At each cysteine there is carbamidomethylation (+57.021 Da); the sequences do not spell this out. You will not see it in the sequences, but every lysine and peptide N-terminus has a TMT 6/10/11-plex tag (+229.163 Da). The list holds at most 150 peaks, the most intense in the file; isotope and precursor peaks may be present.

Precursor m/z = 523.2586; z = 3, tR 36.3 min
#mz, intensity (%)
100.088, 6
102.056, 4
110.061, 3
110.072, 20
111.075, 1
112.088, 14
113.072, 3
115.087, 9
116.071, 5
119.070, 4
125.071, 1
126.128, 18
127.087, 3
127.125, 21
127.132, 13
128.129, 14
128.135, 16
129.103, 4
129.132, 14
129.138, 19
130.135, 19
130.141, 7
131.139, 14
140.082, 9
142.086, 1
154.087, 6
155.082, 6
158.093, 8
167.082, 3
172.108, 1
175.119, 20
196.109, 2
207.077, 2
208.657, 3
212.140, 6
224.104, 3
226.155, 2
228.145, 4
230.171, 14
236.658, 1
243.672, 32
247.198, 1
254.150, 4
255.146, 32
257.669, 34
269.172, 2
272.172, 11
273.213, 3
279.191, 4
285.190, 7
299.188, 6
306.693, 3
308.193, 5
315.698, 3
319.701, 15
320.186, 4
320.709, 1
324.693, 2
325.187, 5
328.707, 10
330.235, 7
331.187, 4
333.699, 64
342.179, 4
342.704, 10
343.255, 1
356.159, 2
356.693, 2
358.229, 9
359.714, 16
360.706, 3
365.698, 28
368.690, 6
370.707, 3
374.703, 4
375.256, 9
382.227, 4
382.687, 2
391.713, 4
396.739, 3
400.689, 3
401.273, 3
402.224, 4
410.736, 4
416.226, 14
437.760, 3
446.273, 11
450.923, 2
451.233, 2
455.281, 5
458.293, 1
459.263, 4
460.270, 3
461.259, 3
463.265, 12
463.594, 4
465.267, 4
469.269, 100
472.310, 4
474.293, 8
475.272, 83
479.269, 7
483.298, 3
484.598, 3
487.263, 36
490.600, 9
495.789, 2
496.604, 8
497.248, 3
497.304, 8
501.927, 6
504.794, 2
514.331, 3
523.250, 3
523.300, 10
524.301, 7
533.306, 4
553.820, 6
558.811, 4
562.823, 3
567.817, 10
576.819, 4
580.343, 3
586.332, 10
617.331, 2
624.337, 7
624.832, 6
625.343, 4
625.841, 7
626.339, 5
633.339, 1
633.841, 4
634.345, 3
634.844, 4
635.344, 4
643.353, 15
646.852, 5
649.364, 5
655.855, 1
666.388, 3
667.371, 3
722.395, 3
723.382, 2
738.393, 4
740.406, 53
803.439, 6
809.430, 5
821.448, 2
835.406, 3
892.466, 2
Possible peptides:
1) QRM(ox)S(ph)PGVAGSPR (prob. 99%)
Elemental formula: C58[13C]4H108N20[15N]O22PS
Matched intensity: 40%
Bonds covered: 10 of 11
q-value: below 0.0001
From protein: Nuclear receptor coactivator 2 (Ncoa2, Q61026)
Protein's organism: Mus musculus
Stretches of unproven order: G9-S10
What each peak is: 112.088 (imm(R-NH3)), 126.128 (reporter), 127.125 (reporter), 127.132 (reporter), 128.129 (reporter), 128.135 (reporter), 129.132 (reporter), 129.138 (reporter), 130.135 (reporter), 130.141 (reporter), 131.139 (reporter), 158.093 (y1-NH3), 175.119 (y1), 230.171 (whole tag), 254.150 (PGV internal), 255.146 (y2-NH3), 257.669 (b2 2+), 272.172 (y2), 325.187 (PGVA internal), 330.235 (a1), 331.187 (b3 2+), 342.179 (y3-NH3), 358.229 (b1), 365.698 (b4-H3PO4 2+), 370.707 (y8 2+), 416.226 (y4), 487.263 (y5), 490.600 (precursor-H3PO4 3+), 497.304 (b2-NH3), 501.927 (precursor-CH4SO 3+), 514.331 (b2), 586.332 (y6), 643.353 (y7), 722.395 (y8-H2O), 723.382 (y8-NH3), 740.406 (y8), 809.430 (y9-H3PO4)

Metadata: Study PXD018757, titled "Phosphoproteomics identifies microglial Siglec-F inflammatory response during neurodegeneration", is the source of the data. The biological material was derived from Mus musculus. Sample details: method: TMT labelled, phosphopeptide enrichment, LC-MS/MS. Digestion protease: trypsin. MS2 fragmentation method: HCD.